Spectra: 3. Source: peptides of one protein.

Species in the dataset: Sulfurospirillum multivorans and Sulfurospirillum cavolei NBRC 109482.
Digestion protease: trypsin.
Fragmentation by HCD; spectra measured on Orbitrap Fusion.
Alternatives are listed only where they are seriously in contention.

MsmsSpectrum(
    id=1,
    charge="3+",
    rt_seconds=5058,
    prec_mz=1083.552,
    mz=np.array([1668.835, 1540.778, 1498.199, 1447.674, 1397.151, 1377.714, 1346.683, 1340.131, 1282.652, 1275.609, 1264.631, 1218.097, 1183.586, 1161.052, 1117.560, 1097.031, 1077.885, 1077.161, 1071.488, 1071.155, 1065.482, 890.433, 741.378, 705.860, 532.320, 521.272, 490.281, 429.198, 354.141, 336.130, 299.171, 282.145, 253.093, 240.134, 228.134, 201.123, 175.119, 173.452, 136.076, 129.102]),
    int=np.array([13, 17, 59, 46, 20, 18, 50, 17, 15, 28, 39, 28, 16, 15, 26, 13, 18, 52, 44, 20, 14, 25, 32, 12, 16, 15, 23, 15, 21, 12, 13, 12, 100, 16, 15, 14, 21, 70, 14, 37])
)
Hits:
#1 EVAEKPEADTIVQAVQYIFNINEDQTKR - very high, 99%
Fragment matches:
- immonium Y, 136.08
- y1, 175.12
- a2, 201.12
- b3-18, 282.15
- int VQA, 299.17
- b4, 429.20
- y4, 532.32
- b13^2, 705.86
- b14^2, 741.38
- y7, 890.43
- prec-17^3, 1077.89
- y9, 1117.56
- b11, 1183.59
- y10, 1264.63
- b12, 1282.65
- y23^2, 1346.68
- y11, 1377.71
- y12, 1540.78
- y13, 1668.84

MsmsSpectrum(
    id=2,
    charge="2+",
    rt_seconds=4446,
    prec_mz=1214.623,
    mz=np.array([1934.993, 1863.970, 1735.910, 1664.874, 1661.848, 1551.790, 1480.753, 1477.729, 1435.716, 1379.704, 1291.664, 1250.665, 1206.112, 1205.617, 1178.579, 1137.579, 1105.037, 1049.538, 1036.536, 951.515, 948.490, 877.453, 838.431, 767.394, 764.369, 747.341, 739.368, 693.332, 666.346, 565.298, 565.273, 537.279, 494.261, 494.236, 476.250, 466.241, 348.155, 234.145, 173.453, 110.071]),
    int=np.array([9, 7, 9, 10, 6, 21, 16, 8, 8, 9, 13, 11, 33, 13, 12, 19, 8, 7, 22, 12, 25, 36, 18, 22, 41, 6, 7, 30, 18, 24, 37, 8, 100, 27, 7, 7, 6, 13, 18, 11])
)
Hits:
#1 NLEHAQALATELGELATTAPYSK - very high, 99%
Fragment matches:
- immonium H, 110.07
- y2, 234.15
- int PYS, 348.16
- a4, 466.24
- y4-18, 476.25
- b4, 494.24
- y4, 494.26
- a5, 537.28
- b5, 565.27
- y5, 565.30
- y6, 666.35
- b6, 693.33
- b14^2, 739.37
- b7-17, 747.34
- b7, 764.37
- y7, 767.39
- y8, 838.43
- b8, 877.45
- b9, 948.49
- y9, 951.52
- y20^2, 1036.54
- b10, 1049.54
- y11, 1137.58
- b11, 1178.58
- prec-18^2, 1205.62
- prec-17^2, 1206.11
- y12, 1250.67
- b12, 1291.66
- y13, 1379.70
- b14, 1477.73
- y14, 1480.75
- y15, 1551.79
- b16, 1661.85
- y16, 1664.87
- y17, 1735.91
- b19, 1934.99

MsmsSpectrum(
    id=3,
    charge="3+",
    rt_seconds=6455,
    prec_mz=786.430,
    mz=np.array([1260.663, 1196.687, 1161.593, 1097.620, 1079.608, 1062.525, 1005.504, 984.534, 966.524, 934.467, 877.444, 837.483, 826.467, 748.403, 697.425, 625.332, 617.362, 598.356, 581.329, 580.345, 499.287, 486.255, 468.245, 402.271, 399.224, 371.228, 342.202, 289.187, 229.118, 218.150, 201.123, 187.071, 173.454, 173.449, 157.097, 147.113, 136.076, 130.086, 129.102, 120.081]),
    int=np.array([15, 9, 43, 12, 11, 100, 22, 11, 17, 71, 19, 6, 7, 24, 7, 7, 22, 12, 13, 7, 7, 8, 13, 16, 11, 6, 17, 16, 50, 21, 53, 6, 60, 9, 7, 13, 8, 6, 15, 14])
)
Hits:
#1 DLLGSIGGLSALVVGAGEMSQLAAK - very high, 99%
Fragment matches:
- y1-18, 129.10
- y1-17, 130.09
- y1, 147.11
- int VG, 157.10
- int GE, 187.07
- a2, 201.12
- y2, 218.15
- b2, 229.12
- y3, 289.19
- b3, 342.20
- a4, 371.23
- b4, 399.22
- y4, 402.27
- b5-18, 468.25
- b5, 486.26
- b6-18, 581.33
- y6, 617.36
- y7, 748.40
- b9, 826.47
- y8, 877.44
- y9, 934.47
- b11-18, 966.52
- b11, 984.53
- y10, 1005.50
- y11, 1062.53
- b12-18, 1079.61
- b12, 1097.62
- y12, 1161.59
- b13, 1196.69
- y13, 1260.66

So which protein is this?
Glutamyl-tRNA reductase (hemA, A0AA86ALY6, Sulfurospirillum multivorans).

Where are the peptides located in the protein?
DLLGSIGGLSALVVGAGEMSQLAAK (176-200), NLEHAQALATELGELATTAPYSK (215-237), EVAEKPEADTIVQAVQYIFNINEDQTKR (393-420).

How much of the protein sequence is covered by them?
A total of 76 of 434 residues (18%).